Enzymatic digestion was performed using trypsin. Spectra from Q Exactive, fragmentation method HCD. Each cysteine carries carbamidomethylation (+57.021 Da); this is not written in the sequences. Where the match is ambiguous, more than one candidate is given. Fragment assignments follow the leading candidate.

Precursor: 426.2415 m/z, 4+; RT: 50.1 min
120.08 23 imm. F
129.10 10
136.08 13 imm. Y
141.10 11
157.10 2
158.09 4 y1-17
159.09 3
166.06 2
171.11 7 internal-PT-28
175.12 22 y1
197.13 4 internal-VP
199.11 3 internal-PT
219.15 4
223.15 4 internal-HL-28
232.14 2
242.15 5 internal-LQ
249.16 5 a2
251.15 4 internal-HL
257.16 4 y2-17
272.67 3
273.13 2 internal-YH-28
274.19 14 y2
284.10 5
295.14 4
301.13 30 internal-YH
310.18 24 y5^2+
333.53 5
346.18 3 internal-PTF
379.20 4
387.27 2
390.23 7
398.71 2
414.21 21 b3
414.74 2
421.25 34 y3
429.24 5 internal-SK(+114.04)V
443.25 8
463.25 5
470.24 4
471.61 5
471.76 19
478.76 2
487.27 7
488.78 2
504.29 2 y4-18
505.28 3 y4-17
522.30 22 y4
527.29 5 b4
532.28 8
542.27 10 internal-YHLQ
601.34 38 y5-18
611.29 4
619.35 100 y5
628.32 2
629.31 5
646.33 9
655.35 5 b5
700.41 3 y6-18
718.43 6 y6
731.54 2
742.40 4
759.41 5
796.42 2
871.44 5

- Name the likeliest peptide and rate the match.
  IYHLQSK(+114.04)VPTFVR (confidence 99%)

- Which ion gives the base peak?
  Identity of m/z 619.35: y5 - the last 5 residues (PTFVR), charge 1+.

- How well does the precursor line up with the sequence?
  The deviation from the calculated m/z of 426.2413 is +0.4 ppm.